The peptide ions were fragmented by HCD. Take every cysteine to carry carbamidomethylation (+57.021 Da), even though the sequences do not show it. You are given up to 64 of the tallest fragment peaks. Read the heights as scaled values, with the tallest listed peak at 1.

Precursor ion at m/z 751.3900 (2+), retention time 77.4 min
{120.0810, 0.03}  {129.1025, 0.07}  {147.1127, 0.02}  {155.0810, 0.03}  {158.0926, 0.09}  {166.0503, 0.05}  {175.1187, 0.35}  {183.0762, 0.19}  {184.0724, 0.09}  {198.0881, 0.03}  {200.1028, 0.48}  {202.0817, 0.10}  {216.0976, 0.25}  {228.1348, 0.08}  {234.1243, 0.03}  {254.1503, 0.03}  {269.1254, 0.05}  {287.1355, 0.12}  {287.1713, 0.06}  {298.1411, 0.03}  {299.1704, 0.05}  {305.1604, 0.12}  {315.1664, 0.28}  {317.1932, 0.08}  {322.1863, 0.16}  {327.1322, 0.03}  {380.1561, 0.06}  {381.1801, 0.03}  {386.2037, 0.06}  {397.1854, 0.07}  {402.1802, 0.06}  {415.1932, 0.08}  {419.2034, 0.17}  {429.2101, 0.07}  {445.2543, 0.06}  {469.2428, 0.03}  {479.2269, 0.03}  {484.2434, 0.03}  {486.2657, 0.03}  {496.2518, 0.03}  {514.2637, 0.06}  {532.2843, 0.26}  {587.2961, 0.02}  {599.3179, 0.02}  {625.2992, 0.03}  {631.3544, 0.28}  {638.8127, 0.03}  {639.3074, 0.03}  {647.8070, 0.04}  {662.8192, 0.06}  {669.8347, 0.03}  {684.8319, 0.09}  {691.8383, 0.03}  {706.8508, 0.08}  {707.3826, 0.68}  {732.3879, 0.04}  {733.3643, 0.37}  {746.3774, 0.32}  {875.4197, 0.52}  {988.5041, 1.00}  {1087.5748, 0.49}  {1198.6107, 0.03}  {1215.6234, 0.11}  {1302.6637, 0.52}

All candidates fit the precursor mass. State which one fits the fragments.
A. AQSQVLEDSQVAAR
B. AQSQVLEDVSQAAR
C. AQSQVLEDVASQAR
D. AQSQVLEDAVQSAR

B

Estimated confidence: fairly confident, 90%
Identified fragments:
ion	m/z
y9	988.5041
y12	1302.6637
y8	875.4197
y10	1087.5748
b2	200.1028
y1	175.1187
y7	746.3774
y6	631.3544
internal-SQV	315.1664
y5	532.2843
internal-QS	216.0976
b2-NH3	183.0762
b3	287.1355
y11	1215.6234
y1-NH3	158.0926
y3	317.1932
b4	415.1932
internal-QV	228.1348
b4-H2O	397.1854
y8-H2O 2+	429.2101
b5	514.2637
y4	445.2543
internal-VSQA	386.2037
b3-H2O	269.1254
b5-H2O	496.2518
internal-QS-H2O	198.0881
y11-NH3	1198.6107
a5	486.2657
y11-H2O 2+	599.3179